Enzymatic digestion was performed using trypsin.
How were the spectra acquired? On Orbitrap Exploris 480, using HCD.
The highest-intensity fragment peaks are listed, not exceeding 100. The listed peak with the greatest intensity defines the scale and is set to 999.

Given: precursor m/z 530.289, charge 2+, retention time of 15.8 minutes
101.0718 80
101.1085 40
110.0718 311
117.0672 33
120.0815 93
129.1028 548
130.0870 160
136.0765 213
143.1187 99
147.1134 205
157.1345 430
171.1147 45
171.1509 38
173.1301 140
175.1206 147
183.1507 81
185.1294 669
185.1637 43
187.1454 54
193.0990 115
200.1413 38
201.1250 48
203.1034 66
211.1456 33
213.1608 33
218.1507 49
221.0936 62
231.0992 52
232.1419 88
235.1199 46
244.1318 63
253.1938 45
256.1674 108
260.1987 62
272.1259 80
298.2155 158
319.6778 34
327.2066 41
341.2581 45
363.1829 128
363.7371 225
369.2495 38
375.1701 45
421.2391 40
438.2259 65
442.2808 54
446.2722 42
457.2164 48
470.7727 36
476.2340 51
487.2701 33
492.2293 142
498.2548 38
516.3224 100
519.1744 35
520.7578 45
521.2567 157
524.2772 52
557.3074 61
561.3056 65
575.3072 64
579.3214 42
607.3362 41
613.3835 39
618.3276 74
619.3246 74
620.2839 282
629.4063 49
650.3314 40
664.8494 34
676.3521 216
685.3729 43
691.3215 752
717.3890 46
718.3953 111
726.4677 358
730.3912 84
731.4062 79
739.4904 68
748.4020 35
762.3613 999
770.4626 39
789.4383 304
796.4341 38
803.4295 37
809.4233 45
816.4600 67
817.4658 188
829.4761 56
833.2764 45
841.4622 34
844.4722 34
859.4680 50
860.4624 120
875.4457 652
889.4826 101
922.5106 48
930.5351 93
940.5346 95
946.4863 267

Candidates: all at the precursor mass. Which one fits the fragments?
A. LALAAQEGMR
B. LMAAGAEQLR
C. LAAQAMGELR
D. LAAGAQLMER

The peptide is LALAAQEGMR (A). Matched fragment ions of the b and y series: 12 for A, 2 for B, 7 for C and 7 for D.

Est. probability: 0.99
Identified fragments:
m/z 101.0718: immonium Q
m/z 157.1345: a2
m/z 175.1206: y1
m/z 185.1294: b2
m/z 256.1674: internal ALA
m/z 298.2155: b3
m/z 327.2066: internal ALAA
m/z 363.1829: y3
m/z 369.2495: b4
m/z 438.2259: y8^2+
m/z 492.2293: y4
m/z 620.2839: y5
m/z 691.3215: y6
m/z 762.3613: y7
m/z 875.4457: y8
m/z 946.4863: y9
Further peaks fit a co-eluting peptide: KLVVSLADGR (2+, m/z 529.33): y2 232.1419, b3 341.2581, y6 618.3276, y7 717.3890, y8 816.4600